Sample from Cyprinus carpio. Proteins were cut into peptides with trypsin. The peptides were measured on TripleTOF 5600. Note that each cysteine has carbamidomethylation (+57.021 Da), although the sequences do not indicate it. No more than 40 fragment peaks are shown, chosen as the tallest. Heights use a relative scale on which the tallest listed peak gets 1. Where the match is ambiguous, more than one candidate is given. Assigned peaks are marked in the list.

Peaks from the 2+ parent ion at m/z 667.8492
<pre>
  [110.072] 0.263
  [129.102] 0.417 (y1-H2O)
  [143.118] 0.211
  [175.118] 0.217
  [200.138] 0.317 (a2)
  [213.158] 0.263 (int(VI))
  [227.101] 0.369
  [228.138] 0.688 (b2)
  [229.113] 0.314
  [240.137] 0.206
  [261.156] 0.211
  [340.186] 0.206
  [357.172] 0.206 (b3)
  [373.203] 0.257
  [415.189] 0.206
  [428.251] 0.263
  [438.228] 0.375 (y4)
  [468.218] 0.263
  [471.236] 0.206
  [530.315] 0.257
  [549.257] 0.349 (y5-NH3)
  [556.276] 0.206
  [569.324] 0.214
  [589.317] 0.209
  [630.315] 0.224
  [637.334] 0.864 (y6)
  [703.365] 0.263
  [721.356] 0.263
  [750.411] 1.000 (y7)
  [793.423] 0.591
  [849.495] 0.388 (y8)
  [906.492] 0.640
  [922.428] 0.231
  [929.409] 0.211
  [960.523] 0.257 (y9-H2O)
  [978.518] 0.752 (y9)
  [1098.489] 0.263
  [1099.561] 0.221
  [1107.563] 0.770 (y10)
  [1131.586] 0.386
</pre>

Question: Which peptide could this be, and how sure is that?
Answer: NLEEVIAQGFSK
How sure: 99%

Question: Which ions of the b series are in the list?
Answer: b2 and b3.

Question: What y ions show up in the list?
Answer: y4, y6, y7, y8, y9 and y10.